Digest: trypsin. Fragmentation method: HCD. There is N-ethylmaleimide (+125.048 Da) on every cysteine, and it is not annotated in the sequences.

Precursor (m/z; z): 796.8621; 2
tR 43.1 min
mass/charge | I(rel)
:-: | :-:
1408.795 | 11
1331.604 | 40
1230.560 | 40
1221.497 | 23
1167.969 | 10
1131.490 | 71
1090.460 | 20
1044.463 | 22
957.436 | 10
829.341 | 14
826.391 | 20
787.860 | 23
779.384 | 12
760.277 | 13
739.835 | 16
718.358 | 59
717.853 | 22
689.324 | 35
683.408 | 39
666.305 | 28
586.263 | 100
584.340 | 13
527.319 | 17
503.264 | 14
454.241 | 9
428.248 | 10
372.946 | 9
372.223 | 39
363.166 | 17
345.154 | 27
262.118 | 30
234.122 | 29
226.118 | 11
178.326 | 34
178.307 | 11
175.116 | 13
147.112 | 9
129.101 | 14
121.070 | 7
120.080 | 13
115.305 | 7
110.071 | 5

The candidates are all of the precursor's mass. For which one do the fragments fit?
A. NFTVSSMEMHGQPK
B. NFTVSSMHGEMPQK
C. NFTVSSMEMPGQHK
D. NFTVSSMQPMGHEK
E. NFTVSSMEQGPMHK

Which one? B, NFTVSSMHGEMPQK. How many b and y ions match? 13 for A, 16 for B, 11 for C, 11 for D and 11 for E.

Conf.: 0.99
Annotation: 110.07 [H immonium] | 120.08 [F immonium] | 129.10 [y(1)-18] | 147.11 [y(1)] | 226.12 [internal-PQ] | 234.12 [a(2)] | 262.12 [b(2)] | 345.15 [b(3)-18] | 363.17 [b(3)] | 372.22 [y(3)] | 503.26 [y(4)] | 666.31 [y(12)(2+)] | 689.32 [y(6)] | 739.84 [y(13)(2+)] | 787.86 [precursor-18(2+)] | 826.39 [y(7)] | 957.44 [y(8)] | 1044.46 [y(9)] | 1090.46 [b(10)] | 1131.49 [y(10)] | 1221.50 [b(11)] | 1230.56 [y(11)] | 1331.60 [y(12)]